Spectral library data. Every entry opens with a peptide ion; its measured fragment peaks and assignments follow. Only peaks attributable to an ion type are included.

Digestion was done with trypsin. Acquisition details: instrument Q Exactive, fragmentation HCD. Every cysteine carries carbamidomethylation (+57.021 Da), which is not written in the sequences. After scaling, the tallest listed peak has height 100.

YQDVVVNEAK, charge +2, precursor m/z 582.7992
129.102 13 y1-H2O
130.086 5 y1-NH3
136.075 100 Imm-Y
147.112 8 y1
199.143 2 internal-VV
214.118 3 internal-VN
215.103 6 internal-DV
216.098 2 internal-QD-CO
218.149 10 y2
244.092 10 internal-QD
264.132 2 a2
275.102 9 b2-NH3
292.128 16 b2
313.187 2 internal-VVN
314.170 11 internal-DVV
315.129 4 internal-NEA
329.181 5 y3-H2O
343.162 6 internal-QDV
347.192 5 y3
390.128 3 b3-NH3
407.155 14 b3
412.254 3 internal-VVVN
414.197 2 internal-VNEA
442.228 4 internal-QDVV
444.210 5 y4-NH3
461.236 14 y4
492.260 6 y9-H2O^2
543.276 2 y5-NH3
560.304 17 y5
659.371 17 y6
758.437 8 y7
873.466 25 y8
984.501 8 y9-NH3
1001.528 2 y9
Posterior probability: 99%